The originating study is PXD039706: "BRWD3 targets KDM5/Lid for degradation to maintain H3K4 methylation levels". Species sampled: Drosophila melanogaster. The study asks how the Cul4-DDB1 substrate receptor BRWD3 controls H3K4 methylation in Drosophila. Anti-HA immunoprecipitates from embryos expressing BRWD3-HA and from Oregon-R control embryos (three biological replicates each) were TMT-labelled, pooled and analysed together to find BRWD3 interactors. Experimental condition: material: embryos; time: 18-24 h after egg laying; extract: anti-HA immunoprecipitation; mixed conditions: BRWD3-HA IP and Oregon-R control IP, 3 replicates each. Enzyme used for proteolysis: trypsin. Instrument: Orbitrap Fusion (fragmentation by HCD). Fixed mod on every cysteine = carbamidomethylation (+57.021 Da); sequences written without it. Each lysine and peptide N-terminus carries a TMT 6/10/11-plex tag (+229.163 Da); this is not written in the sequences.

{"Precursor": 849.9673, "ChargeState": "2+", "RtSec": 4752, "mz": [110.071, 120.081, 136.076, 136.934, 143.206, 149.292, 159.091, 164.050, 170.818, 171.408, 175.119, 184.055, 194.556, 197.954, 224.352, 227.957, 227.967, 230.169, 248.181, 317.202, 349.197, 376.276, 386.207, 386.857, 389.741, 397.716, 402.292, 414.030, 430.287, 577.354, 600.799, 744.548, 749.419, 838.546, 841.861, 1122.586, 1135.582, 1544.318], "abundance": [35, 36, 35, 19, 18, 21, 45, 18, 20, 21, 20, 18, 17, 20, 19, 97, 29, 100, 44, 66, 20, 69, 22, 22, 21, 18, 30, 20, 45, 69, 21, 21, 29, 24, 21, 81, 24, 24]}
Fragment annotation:
| m/z | ion |
|---|---|
| 376.28 | y(1) +K |
| 749.42 | y(5) |
| 1122.59 | y(8) +PFE |
| 317.20 | b(1) +S |
| 430.29 | b(2) +L |
| 577.35 | b(3) +F |
| 402.29 | a(2) |
| 120.08 | Imm-F |
| 230.17 | tag ion |
Leading candidate: SLFPFEGQGMK
Certainty: 99%
Formula: C73[13C]8H125N15[15N]2O20S | Calculated monoisotopic mass: 1697.9217 Da | Mass error: -0.9 ppm | Share of listed intensity explained: 41% | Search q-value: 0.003 | From protein: Karst, isoform E (kst, A8JNJ6) | Protein positions: 889-899 | Observed mass: 1697.920 Da | Order not shown by the fragments: P4-E6, G7-M10